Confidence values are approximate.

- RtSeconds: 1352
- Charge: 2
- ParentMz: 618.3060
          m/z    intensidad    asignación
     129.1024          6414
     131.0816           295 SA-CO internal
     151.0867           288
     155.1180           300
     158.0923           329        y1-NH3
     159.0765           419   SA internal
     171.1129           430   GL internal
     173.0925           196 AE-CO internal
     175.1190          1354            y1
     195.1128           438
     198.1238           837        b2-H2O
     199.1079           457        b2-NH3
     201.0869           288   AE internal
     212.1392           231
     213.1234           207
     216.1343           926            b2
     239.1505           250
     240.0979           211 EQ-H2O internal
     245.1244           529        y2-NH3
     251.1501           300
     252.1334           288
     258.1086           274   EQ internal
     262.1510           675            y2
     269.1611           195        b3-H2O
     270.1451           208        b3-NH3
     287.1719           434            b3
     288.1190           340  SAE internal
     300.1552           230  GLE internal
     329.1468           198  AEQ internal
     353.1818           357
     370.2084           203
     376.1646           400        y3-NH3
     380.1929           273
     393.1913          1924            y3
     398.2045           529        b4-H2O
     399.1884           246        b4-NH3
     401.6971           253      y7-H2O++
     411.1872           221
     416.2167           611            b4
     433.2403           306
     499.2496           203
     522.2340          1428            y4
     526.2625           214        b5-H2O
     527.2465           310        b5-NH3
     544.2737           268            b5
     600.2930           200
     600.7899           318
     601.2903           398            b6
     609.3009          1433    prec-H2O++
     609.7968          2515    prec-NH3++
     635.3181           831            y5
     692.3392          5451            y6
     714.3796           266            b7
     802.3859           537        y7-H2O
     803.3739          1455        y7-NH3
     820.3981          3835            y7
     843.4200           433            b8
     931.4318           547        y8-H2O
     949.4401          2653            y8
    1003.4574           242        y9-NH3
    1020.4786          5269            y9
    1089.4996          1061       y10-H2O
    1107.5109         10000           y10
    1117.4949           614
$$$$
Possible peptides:
* KSAEQGLEMSR: 0.99
Modifications: none | Error: -0.1 ppm | Bond coverage: 10 of 10 | Protein's organism: Homo sapiens | Neutral mass: 1234.597 Da

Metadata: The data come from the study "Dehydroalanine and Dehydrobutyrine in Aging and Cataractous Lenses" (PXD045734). The sample is from Homo sapiens. Sample conditions: material: lens fiber cells; extract: urea-insoluble fraction. Digest: trypsin. Mass spectrometer Q Exactive, fragmentation HCD.